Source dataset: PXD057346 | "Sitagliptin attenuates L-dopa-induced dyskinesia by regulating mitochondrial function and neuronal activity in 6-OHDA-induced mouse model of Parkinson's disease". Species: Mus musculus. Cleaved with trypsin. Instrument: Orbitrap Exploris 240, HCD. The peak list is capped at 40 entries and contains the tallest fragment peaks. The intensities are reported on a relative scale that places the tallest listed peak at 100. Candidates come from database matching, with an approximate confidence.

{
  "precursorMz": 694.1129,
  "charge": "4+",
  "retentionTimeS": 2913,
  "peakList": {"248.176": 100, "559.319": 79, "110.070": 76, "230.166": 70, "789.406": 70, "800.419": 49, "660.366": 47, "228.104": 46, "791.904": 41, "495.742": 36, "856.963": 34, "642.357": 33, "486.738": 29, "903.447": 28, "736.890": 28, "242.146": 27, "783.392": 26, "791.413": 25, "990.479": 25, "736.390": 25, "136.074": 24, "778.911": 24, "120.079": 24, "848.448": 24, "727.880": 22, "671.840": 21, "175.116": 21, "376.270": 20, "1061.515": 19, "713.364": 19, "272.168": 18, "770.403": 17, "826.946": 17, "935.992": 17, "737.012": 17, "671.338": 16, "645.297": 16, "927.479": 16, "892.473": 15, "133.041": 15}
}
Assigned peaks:
175.116 → y1
230.166 → tag ion
242.146 → internal LQ
559.319 → b3
642.357 → b4-H2O
660.366 → b4
671.338 → y11-NH3++
671.840 → y11-NH3++ 13C
727.880 → y12-NH3++
736.390 → y12++
736.890 → y12++ 13C
789.406 → b5
791.413 → y13-H2O++
791.904 → y13-NH3++
800.419 → y13++
848.448 → y14-NH3++
856.963 → y14++
892.473 → y15++
903.447 → b6
927.479 → y16-NH3++
935.992 → y16++
990.479 → b7
1061.515 → b8
Match: [TMT6plex]-SLETENSALQLQVTEREEVRGR
Conf.: 0.90
Also possible: none close
Modified residues: a TMT 6/10/11-plex tag on the N-terminus
Mass error: -12.4 ppm
Source protein: Lamin-B1 (Lmnb1, P14733)
Residues: 53-74
Organism: Mus musculus
Observed mass: 2772.422 Da